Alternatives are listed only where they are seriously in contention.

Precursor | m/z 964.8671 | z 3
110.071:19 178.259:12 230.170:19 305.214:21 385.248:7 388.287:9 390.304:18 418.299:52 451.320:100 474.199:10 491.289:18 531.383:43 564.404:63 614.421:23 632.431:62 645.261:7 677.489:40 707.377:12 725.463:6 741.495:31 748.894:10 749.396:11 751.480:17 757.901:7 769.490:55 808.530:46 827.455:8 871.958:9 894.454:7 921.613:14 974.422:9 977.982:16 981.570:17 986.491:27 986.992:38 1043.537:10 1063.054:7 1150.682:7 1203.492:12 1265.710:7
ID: [TMTpro]-IITHPN[Deamidated]FNGNTLDNDIMLIK[TMTpro]
Confidence in the match: good, 95%
Could also be: n/a
Formula: C117[13C]14H212N28[15N]4O38S; Calculated mass: 2891.5712 Da; Share of listed intensity explained: 89%; Bonds covered: 14 of 19; Species: Sus scrofa; Observed mass: 2891.579 Da
Peaks accounted for:
- immonium H, 110.07
- intact tag, 305.21
- b4²⁺, 385.25
- a1, 390.30
- b1, 418.30
- y1, 451.32
- internal PN[Deamidated]FN, 474.20
- b6²⁺, 491.29
- b2, 531.38
- y2, 564.40
- b3-H2O, 614.42
- b3, 632.43
- internal PN[Deamidated]FNGN, 645.26
- y3, 677.49
- b10²⁺, 707.38
- a4, 741.50
- b11-H2O²⁺, 748.89
- b11-H2O²⁺ iso1, 749.40
- b4-H2O, 751.48
- b11²⁺, 757.90
- b4, 769.49
- y4, 808.53
- b13²⁺, 871.96
- y5, 921.61
- b15-NH3²⁺, 977.98
- b6, 981.57
- b15²⁺, 986.49
- b15²⁺ iso1, 986.99
- y7, 1150.68
- y8, 1265.71

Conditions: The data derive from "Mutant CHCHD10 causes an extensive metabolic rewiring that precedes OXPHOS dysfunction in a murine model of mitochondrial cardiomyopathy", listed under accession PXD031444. The sample material stems from Mus musculus. Sample details: material: heart. The protein sample was treated with trypsin for digestion. Run on Orbitrap Fusion Lumos, fragmented with HCD.